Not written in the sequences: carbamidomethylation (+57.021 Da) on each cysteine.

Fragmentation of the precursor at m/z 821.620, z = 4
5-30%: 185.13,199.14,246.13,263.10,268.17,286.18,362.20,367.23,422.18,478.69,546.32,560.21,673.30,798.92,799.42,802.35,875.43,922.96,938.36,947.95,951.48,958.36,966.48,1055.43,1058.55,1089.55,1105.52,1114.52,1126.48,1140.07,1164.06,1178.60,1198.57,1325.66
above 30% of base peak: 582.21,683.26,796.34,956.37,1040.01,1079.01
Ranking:
1. VDTEDIEKKPESFFTQFDAVCLTCCSR with an M+1 precursor [0.90]
Mods: only the fixed ones; Source protein: SUMO-activating enzyme subunit 1 (SAE1, Q9UBE0); Organism: Homo sapiens; Measured neutral mass: 3282.451 Da (M+1 peak)
Peak identities:
263.10,internal FD
422.18,y3
478.69,y7++
560.21,b5
582.21,y4
673.30,b6
683.26,y5
796.34,y6
802.35,b7
938.36,y7-H2O
947.95,b16++
956.37,y7
1055.43,y8
1079.01,b18++
1105.52,b19-H2O++
1114.52,b19++
1126.48,y9
1164.06,b20++

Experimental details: This sample is of Homo sapiens origin. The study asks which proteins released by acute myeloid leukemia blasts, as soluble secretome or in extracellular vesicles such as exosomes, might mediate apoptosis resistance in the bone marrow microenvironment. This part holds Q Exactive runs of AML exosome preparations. Conditions of this sample: material: exosomes (extracellular vesicles) from AML blasts; clinical group: acute myeloid leukemia; method: LC-MS/MS, Q Exactive. Protein cleavage by trypsin. The peptide ions were fragmented by HCD.